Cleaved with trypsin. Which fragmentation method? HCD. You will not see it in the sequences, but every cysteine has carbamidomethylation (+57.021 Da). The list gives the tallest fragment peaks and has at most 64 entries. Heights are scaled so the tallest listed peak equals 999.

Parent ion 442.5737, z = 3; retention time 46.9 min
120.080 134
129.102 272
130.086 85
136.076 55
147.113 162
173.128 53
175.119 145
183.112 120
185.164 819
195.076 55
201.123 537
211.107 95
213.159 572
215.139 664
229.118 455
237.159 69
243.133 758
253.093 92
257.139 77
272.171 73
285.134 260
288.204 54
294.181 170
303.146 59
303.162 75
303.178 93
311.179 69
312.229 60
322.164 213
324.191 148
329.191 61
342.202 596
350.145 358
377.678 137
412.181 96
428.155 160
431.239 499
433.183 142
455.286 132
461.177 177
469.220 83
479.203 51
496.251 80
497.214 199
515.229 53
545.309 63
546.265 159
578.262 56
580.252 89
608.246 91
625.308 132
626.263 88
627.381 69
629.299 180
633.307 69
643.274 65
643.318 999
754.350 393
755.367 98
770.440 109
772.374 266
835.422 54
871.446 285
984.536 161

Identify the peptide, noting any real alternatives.
1. IQ[Deamidated]VLVEPDHFK - 0.99

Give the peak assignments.
147.113 is y1, 294.181 is y2, 431.239 is y3, 546.265 is y4, 643.318 is y5, 322.164 is y5++, 243.133 is b2, 342.202 is b3, 455.286 is b4, 129.102 is y1-H2O, 130.086 is y1-NH3, 625.308 is y5-H2O, 754.350 is y6-H2O, 377.678 is y6-H2O++, 324.191 is b3-H2O, 215.139 is a2, 185.164 is internal-VL-CO, 201.123 is internal-Q[Deamidated]V-CO, 213.159 is internal-VL, 229.118 is internal-Q[Deamidated]V, 253.093 is internal-DH, 257.139 is internal-HF-CO, 285.134 is internal-HF, 312.229 is internal-VLV, 350.145 is internal-PDH, 497.214 is internal-PDHF, 120.080 is F immonium

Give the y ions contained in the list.
y1, y2, y3, y4 and y5.